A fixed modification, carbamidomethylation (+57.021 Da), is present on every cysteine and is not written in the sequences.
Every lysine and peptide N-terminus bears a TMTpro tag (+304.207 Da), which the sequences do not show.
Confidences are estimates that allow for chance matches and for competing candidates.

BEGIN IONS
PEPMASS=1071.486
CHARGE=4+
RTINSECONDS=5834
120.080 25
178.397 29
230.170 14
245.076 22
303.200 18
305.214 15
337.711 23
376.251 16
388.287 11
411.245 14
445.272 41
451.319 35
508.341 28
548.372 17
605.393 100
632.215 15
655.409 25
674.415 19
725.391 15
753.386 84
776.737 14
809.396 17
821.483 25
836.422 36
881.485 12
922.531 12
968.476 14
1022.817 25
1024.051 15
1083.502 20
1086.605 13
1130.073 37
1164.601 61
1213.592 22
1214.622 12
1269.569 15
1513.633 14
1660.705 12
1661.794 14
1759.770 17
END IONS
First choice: AS[+79.9663]PITNDGEDEFVPS[+79.9663]DGLDKDEYTFS[+79.9663]PGK - confident, 99%
Modified residues: phosphorylation on S2, phosphorylation on S15 and phosphorylation on S26 | Formula: C160[13C]21H278N35[15N]6O71P3 | Calculated mass: 4281.9143 Da | Bonds covered: 11 of 28 | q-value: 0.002 | From protein: DNA topoisomerase 2-beta (TOP2B, Q02880) | Species: Homo sapiens | Order not shown by the fragments: S2-I4, T5-N6, G8-E9, D10-E11, P14-S26
Ion assignments:
- 120.080: F immonium
- 245.076: int. ED
- 303.200: y3++
- 305.214: cleaved tag
- 337.711: y4-H3PO4++
- 376.251: b1+
- 411.245: y5-H3PO4++
- 445.272: b2-H3PO4+
- 451.319: y1+
- 508.341: y2+
- 605.393: y3+
- 655.409: b4-H3PO4+
- 674.415: y4-H3PO4+
- 725.391: a4+
- 753.386: b4+
- 821.483: y5-H3PO4+
- 836.422: b5-H2O+
- 881.485: y10-H3PO4++
- 922.531: y6-H3PO4+
- 968.476: b6+
- 1024.051: y13-H3PO4++
- 1083.502: b7+
- 1213.592: y16-H3PO4++
- 1269.569: b9+
- 1513.633: b11+
- 1660.705: b12+
- 1661.794: b13-H3PO4+
- 1759.770: b13+

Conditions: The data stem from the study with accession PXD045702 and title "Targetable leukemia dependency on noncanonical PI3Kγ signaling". Organism: Homo sapiens. Urea lysis, reduction/alkylation, LysC/trypsin digestion, TMTpro-18plex labelling, Fe-NTA phosphopeptide enrichment (mini-phos), StageTip desalting; nanoLC on Accucore C18 column, Orbitrap Fusion Lumos with FAIMSpro, high-resolution MS2. The sample: extract: phosphopeptide enrichment (Fe-NTA). Proteins were proteolysed with trypsin. Instrument and fragmentation method: Orbitrap Fusion Lumos, HCD.